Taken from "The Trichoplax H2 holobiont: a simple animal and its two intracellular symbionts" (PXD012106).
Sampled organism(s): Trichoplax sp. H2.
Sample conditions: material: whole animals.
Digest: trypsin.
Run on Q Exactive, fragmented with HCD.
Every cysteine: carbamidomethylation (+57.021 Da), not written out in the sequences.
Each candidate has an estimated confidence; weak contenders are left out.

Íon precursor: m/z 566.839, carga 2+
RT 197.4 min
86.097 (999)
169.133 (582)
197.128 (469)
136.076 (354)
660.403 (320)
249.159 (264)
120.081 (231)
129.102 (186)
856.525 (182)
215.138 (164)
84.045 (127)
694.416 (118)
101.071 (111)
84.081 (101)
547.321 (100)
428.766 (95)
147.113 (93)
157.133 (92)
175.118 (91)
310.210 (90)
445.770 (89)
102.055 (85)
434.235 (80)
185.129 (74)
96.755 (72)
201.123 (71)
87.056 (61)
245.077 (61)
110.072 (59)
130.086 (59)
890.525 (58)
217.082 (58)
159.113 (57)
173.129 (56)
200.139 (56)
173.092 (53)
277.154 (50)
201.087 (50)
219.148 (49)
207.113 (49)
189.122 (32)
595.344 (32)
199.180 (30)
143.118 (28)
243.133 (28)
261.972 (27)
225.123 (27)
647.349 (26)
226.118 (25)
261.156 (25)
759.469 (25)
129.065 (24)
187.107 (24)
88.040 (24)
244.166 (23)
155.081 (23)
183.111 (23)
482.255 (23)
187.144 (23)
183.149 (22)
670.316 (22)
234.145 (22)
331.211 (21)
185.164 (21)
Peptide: LYPVLIATSR
Conf.: 99%
Also possible: nothing close
Modified residues: none
Formula: C53H89N13O14
Share of listed intensity explained: 40%
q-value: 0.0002
Protein match: Cytochrome P450 (TRIADDRAFT_25545, B3RX12)
Residues: 374-383
Measured neutral mass: 1131.663 Da
Fragment assignments:
86.097 (999) (imm(L/I))
169.133 (582) (?)
197.128 (469) (?)
136.076 (354) (imm(Y))
660.403 (320) (y6)
249.159 (264) (a2)
120.081 (231) (?)
129.102 (186) (?)
856.525 (182) (y8)
215.138 (164) (?)
84.045 (127) (?)
694.416 (118) (?)
101.071 (111) (?)
84.081 (101) (?)
547.321 (100) (y5)
428.766 (95) (y8++)
147.113 (93) (?)
157.133 (92) (?)
175.118 (91) (y1)
310.210 (90) (internal PVL)
445.770 (89) (?)
102.055 (85) (?)
434.235 (80) (y4)
185.129 (74) (?)
96.755 (72) (?)
201.123 (71) (?)
87.056 (61) (?)
245.077 (61) (?)
110.072 (59) (?)
130.086 (59) (?)
890.525 (58) (?)
217.082 (58) (?)
159.113 (57) (?)
173.129 (56) (?)
200.139 (56) (?)
173.092 (53) (?)
277.154 (50) (b2)
201.087 (50) (?)
219.148 (49) (?)
207.113 (49) (?)
189.122 (32) (?)
595.344 (32) (?)
199.180 (30) (?)
143.118 (28) (?)
243.133 (28) (?)
261.972 (27) (?)
225.123 (27) (?)
647.349 (26) (?)
226.118 (25) (?)
261.156 (25) (?)
759.469 (25) (y7)
129.065 (24) (?)
187.107 (24) (?)
88.040 (24) (?)
244.166 (23) (?)
155.081 (23) (?)
183.111 (23) (?)
482.255 (23) (?)
187.144 (23) (?)
183.149 (22) (?)
670.316 (22) (?)
234.145 (22) (?)
331.211 (21) (?)
185.164 (21) (?)